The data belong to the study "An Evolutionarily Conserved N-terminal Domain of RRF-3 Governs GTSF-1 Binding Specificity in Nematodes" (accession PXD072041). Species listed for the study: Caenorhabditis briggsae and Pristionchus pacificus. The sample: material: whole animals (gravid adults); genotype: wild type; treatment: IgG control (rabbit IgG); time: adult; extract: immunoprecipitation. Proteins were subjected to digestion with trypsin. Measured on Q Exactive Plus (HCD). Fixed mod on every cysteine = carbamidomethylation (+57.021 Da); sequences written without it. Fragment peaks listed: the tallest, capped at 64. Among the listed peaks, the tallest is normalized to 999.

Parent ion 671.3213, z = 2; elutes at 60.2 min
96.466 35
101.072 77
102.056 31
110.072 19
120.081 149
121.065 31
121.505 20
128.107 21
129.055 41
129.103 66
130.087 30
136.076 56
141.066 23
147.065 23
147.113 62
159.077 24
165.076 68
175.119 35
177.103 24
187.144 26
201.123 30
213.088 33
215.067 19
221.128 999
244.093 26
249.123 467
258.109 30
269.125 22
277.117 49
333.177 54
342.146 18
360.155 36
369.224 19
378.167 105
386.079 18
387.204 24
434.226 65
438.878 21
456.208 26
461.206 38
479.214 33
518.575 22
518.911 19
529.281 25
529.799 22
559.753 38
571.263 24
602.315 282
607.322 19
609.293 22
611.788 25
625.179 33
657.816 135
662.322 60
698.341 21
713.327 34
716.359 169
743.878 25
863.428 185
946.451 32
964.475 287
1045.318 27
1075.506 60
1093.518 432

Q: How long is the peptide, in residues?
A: It has 12 residues.

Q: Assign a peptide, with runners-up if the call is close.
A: {"TFETFNPATGEK": "99%"}

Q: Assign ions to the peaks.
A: immonium E at 102.056; immonium F at 120.081; y1-H2O at 129.103; y1-NH3 at 130.087; TG-H2O internal at 141.066; y1 at 147.113; TG internal at 159.077; a2 at 221.128; b2 at 249.123; FE internal at 277.117; y3 at 333.177; b3-H2O at 360.155; b3 at 378.167; y4 at 434.226; PATGE internal at 456.208; b4-H2O at 461.206; b4 at 479.214; y6 at 602.315; y11-H2O²⁺ at 611.788; p-H2O²⁺ at 662.322; y7 at 716.359; y8 at 863.428; y9 at 964.475; y10-H2O at 1075.506; y10 at 1093.518

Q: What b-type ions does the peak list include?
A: b2, b3 and b4.

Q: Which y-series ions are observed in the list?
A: y1, y3, y4, y6, y7, y8, y9 and y10.